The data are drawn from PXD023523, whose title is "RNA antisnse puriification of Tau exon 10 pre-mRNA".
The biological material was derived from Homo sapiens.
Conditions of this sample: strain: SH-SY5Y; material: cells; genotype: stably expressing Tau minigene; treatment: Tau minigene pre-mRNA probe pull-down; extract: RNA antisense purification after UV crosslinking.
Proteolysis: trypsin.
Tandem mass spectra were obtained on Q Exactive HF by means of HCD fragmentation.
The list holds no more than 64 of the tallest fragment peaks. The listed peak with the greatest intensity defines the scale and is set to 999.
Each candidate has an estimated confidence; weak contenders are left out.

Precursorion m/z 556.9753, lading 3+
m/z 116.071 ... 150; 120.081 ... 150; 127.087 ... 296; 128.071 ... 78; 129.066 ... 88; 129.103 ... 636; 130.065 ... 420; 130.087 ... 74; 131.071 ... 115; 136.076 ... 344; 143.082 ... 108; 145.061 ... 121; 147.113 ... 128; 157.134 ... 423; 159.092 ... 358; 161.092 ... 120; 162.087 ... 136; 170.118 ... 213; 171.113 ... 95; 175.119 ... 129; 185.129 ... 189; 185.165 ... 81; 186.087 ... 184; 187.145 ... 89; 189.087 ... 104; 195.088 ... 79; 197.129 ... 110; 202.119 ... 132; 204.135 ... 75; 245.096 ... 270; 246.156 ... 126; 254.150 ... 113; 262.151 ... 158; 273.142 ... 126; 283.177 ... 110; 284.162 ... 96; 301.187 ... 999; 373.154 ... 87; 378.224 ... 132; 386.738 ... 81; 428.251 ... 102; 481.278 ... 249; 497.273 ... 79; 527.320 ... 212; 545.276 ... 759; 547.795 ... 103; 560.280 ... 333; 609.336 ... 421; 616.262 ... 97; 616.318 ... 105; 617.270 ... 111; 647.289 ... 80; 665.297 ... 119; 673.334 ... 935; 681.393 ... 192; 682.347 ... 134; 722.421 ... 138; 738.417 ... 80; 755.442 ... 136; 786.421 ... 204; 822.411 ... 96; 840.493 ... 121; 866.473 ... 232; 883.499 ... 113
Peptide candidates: unassigned
Neutral mass: 1667.904 Da